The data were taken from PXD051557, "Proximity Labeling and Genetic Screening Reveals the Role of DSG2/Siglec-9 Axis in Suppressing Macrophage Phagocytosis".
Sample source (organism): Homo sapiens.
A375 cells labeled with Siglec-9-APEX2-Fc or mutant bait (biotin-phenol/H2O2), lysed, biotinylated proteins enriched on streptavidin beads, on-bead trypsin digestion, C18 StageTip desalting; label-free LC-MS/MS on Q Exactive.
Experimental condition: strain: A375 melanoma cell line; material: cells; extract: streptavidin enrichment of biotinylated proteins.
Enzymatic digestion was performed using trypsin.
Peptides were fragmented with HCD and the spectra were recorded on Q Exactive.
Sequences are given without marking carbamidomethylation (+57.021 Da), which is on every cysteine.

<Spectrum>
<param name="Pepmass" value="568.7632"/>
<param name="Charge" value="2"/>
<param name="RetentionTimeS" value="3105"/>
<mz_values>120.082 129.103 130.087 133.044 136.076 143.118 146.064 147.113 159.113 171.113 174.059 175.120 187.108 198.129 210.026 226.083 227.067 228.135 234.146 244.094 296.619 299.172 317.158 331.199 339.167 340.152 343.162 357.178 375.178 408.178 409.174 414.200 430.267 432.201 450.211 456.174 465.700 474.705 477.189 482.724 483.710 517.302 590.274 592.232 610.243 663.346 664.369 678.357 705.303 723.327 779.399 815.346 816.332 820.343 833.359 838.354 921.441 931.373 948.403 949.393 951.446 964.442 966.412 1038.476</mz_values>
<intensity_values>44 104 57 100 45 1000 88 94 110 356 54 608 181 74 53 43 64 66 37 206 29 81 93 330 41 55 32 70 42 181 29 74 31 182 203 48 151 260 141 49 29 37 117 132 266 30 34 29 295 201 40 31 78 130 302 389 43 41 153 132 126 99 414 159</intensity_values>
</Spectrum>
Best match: AVQDLCGW(diox)R - probable, 90%
Chemical formula: C47H73N15O16S
Precursor mass error: +3.3 ppm
Share of listed intensity explained: 58%
Bond coverage: 6 of 8
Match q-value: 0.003
Organism: Homo sapiens
Neutral mass: 1135.512 Da
Residues the ladder does not order: A1-V2, G7-W8
Peak assignments: {"175.12": "y1 +R", "450.21": "y3 +GW(diox)", "610.24": "y4 +C", "723.33": "y5 +L", "838.35": "y6 +D", "966.41": "y7 +Q", "483.71": "y7^2", "171.11": "b2 +AV", "299.17": "b3 +Q", "414.20": "b4 +D", "375.18": "y2-H2O", "432.20": "y3-H2O", "592.23": "y4-H2O", "820.34": "y6-H2O", "948.40": "y7-H2O", "949.39": "y7-NH3", "474.71": "y7-H2O^2", "143.12": "a2", "228.14": "VQ internal", "244.09": "QD internal", "343.16": "VQD internal", "357.18": "QDL internal", "133.04": "C(cam) immonium"}